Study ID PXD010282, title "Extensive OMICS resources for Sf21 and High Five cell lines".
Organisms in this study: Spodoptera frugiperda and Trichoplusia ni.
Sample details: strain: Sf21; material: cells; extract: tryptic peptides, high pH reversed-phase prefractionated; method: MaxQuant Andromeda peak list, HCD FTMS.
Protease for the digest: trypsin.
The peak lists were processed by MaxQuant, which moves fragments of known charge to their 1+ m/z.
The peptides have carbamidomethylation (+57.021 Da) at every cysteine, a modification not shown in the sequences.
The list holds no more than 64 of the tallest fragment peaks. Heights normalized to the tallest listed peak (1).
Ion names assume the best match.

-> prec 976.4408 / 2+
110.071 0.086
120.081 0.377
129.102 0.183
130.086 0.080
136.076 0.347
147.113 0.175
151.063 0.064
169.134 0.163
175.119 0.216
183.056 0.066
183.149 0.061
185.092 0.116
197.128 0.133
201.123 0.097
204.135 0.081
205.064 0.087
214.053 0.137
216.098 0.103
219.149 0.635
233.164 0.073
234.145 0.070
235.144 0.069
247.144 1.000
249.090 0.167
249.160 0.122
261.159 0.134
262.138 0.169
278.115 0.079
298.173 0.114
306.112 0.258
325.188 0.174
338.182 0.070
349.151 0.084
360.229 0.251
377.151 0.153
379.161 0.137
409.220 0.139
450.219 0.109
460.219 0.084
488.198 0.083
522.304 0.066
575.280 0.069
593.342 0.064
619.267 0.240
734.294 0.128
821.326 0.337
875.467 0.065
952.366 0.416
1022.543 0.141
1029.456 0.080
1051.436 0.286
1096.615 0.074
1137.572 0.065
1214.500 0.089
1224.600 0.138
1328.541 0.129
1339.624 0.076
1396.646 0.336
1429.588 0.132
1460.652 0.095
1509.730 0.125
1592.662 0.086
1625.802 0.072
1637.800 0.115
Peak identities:
247.144 b2
219.149 a2
952.366 y8
120.081 immonium F
136.076 immonium Y
821.326 y7
1051.436 y9
360.229 b3
619.267 y5
129.102 y1-18
147.113 y1
262.138 y2
379.161 internal-YTN
261.159 internal-FL
1429.588 y12
1328.541 y11
734.294 y6
216.098 internal-TN
1214.500 y10
1592.662 y13
488.198 y4-17
130.086 y1-17
278.115 internal-NY
233.164 internal-FL-28
First choice: VFLYTNYVMSDNQDDK
Certainty: 99%
Theoretical neutral mass: 1950.8669 Da
Precursor mass error: +0.1 ppm
Share of listed intensity explained: 56%
Backbone bonds with an ion: 12 of 15
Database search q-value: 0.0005
Neutral mass: 1950.867 Da